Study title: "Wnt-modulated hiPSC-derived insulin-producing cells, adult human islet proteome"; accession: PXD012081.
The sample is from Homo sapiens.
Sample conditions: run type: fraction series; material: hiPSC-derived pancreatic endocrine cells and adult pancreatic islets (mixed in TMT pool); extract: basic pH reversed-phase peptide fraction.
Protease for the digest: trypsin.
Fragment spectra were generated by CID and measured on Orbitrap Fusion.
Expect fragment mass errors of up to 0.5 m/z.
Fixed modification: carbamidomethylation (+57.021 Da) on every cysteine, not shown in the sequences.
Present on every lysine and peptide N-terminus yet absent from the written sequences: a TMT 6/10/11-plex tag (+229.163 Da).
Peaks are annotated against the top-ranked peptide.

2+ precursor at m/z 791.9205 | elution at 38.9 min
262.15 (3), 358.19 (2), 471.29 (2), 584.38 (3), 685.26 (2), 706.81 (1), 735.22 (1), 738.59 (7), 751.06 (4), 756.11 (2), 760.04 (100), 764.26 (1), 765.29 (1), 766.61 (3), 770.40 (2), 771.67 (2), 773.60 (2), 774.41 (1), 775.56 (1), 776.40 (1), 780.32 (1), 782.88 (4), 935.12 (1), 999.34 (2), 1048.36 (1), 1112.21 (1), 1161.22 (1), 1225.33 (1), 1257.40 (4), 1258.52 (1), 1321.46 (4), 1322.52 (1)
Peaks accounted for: 262.15 = y2 | 584.38 = b3 | 685.26 = b4 | 766.61 = b5-H2O | 782.88 = precursor-H2O(2+) | 999.34 = y9 | 1321.46 = b10 | 1322.52 = b10 M+1
Sequences that fit:
  QLITVTM[Oxidation]SSDSR [90%]
Mods: oxidation on M7
Formula: C62[13C]4H116N17[15N]O24S
Calculated mass: 1581.8235 Da
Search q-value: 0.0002
Protein match: Pyruvate dehydrogenase protein X component, mitochondrial (PDHX, O00330)
Position in protein: 465-476
Precursor neutral mass: 1581.826 Da
Residues whose order the peaks leave open: Q1-I3, V5-D10, S11-R12